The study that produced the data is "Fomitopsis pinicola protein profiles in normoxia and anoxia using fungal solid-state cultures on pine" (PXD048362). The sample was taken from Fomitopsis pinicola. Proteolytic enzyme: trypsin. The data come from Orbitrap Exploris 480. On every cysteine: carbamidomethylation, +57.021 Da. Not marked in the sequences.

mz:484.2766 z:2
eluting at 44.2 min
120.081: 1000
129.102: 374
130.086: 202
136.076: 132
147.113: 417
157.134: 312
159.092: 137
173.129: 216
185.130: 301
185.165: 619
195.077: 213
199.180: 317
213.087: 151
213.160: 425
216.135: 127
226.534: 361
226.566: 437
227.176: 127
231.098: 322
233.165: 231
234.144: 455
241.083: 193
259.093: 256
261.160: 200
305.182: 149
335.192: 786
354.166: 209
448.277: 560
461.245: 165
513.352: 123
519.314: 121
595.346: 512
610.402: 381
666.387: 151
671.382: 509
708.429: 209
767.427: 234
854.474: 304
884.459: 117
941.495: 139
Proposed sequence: LSTFTLGTK
Estimated probability: 99%
Modifications: none
Formula: C44H74N10O14
Theoretical neutral mass: 966.5386 Da
Precursor error: +0.1 ppm
Matched intensity: 26%
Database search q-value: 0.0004
Measured neutral mass: 966.539 Da
Explained peaks: 147.113 = y1; 305.182 = y3; 519.314 = y5; 666.387 = y6; 767.427 = y7; 854.474 = y8; 129.102 = y1-H2O; 130.086 = y1-NH3; 173.129 = a2; 120.081 = immonium F
Another precursor seems to contribute: EELFITSK/2 at m/z 483.76, with 234.144 = y2; 259.093 = b2; 335.192 = y3; 448.277 = y4; 595.346 = y5; 708.429 = y6